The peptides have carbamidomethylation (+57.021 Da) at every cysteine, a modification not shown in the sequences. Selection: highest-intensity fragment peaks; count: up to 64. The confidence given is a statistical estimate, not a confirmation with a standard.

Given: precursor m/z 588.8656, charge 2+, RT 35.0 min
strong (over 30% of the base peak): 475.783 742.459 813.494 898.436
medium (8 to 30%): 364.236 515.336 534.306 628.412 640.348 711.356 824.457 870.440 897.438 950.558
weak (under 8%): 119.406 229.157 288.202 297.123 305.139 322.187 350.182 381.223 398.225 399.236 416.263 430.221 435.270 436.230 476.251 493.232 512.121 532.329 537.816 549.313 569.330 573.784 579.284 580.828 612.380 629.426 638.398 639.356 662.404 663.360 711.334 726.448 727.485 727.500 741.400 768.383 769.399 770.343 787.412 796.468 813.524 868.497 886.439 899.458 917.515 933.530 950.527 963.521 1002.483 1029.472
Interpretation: LIHANIVQLR
Estimated probability: 0.99
Close rivals: none
Molecular formula: C53H93N17O13 | Monoisotopic mass: 1175.7139 Da | Error: +2.4 ppm | Explained intensity: 59% | Cleavages seen: 8 of 9 | Observed mass: 1175.717 Da | Residues the ladder does not order: L9-R10
Explained peaks: y2 288.202, internal IHA 322.187, b3 364.236, y3-NH3 399.236, y3 416.263, b4 435.270, internal IHAN 436.230, y8++ 475.783, y4 515.336, y9++ 532.329, b5 549.313, y5 628.412, b6 662.404, y6 742.459, y7-NH3 796.468, y7 813.494, y8-NH3 933.530, y8 950.558

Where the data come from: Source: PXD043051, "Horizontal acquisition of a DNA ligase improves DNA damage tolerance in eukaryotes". The biological source of the sample is Adineta vaga. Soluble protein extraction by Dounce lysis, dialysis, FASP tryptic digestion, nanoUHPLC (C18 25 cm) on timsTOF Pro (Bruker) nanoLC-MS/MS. Sample conditions: material: whole animal soluble protein extract. Proteolysis: trypsin. The instrument in this experiment was timsTOF Pro.